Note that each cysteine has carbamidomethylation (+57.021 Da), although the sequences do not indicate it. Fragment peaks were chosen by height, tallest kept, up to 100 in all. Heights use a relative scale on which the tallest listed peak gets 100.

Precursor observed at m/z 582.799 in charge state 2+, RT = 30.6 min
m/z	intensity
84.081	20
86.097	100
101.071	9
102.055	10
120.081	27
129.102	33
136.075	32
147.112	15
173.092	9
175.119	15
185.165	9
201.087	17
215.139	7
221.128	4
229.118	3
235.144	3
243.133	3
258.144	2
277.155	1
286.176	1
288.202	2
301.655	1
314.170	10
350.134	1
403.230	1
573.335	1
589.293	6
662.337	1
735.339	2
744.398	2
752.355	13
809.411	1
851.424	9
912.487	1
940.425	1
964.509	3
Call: AEIVYGEIDR
P(correct): 99%
Mods: none; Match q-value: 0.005; Neutral mass: 1163.583 Da
Fragment matches:
* 175.119 = y1
* 403.230 = y3
* 589.293 = y5
* 752.355 = y6
* 851.424 = y7
* 964.509 = y8
* 201.087 = b2
* 314.170 = b3
* 173.092 = a2
* 286.176 = a3
* 215.139 = internal-EI-CO
* 229.118 = internal-ID
* 243.133 = internal-EI
* 350.134 = internal-YGE
* 86.097 = Imm-L/I
* 102.055 = Imm-E
* 136.075 = Imm-Y

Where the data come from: Protease: trypsin. The spectra were recorded on Q Exactive HF.